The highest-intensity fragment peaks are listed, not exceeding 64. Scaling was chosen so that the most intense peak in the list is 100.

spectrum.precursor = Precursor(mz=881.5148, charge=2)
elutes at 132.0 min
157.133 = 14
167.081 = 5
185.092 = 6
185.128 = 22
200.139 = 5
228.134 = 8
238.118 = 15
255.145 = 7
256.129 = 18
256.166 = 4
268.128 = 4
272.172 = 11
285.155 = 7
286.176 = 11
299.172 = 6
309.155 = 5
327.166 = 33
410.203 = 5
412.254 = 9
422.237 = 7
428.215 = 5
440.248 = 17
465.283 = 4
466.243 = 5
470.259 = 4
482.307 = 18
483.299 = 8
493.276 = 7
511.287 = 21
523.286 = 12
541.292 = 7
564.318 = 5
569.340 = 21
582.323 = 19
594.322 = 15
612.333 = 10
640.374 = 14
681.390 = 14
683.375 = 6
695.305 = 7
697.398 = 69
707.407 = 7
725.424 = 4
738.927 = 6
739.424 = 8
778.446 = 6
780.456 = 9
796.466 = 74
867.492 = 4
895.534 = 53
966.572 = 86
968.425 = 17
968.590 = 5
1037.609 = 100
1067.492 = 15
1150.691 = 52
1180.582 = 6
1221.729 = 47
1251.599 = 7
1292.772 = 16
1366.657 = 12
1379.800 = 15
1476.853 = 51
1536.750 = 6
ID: ALTPSAALAAVVGASPLPR, firm
PTMs: none
Formula: C79H136N22O23
Cleavages seen: 13 of 18
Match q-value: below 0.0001
Observed mass: 1761.015 Da
Stretches of unproven order: A1-L2, P16-L17, P18-R19
Peaks accounted for:
ion	m/z
y11	1037.609
y7	697.398
y9	895.534
y12	1150.691
y16	1476.853
y13	1221.729
int. PSAA	327.166
b2	185.128
y5	569.340
int. PSAALA	511.287
int. PSA	256.129
y4	482.307
int. PSAAL	440.248
y14	1292.772
y15	1379.800
int. PSA-18	238.118
b7-18	594.322
a2	157.133
y6	640.374
b6-18	523.286
b3	286.176
y2	272.172
b7	612.333
y16^2 isotope	739.424
int. VGA	228.134
y2-17	255.145
b8-18	707.407
b6	541.292
int. PS	185.092
y16^2	738.927
b9-18	778.446
int. PS-18	167.081
b10	867.492
y4-17	465.283
int. AAL	256.166
b5	470.259
b8	725.424

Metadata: Conditions of this sample: organism: Bdellovibrio bacteriovorus; material: cells; extract: whole cell extract; method: Q Exactive, HCD, 120 min gradient. Protease: trypsin. The peptide ions were fragmented by HCD.